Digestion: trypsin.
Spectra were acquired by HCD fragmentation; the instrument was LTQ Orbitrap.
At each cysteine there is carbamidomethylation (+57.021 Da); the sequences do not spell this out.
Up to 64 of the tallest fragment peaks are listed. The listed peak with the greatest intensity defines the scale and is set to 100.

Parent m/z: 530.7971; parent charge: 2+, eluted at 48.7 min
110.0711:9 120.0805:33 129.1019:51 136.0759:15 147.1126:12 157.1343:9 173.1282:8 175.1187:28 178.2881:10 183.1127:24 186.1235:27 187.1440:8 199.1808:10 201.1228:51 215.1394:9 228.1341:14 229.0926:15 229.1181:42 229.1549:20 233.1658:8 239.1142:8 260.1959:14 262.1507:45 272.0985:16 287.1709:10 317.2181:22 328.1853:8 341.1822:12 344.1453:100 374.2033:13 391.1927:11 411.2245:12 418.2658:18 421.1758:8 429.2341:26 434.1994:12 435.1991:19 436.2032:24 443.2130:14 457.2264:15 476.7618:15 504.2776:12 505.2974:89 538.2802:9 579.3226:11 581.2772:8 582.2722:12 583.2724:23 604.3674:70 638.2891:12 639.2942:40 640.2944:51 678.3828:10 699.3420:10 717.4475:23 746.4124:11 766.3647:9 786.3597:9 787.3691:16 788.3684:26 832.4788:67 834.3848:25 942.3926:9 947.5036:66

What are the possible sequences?
LDDLVSTGKL
How sure: 99%

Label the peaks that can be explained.
b3 = 344.1453; y5 = 505.2974; y6 = 604.3674; y8 = 832.4788; y9 = 947.5036; a2 = 201.1228; b2 = 229.1181; internal GK = 186.1235; a4 = 429.2341; y7 = 717.4475; y3 = 317.2181; y4 = 418.2658; b4 = 457.2264; y2 = 260.1959; internal DDLV = 443.2130; internal STGK = 374.2033; internal TGK = 287.1709; internal DLV = 328.1853

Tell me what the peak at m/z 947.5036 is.
Ion: y9. m/z: 947.5036. Corresponds to the last 9 residues (DDLVSTGKL), charge 1+.

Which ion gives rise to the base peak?
What appears at m/z 344.1453 is b3, namely the first 3 residues (LDD), charge 1+.

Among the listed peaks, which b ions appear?
b2, b3 and b4.

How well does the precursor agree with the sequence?
Calculated m/z: 530.7979; error: -1.5 ppm.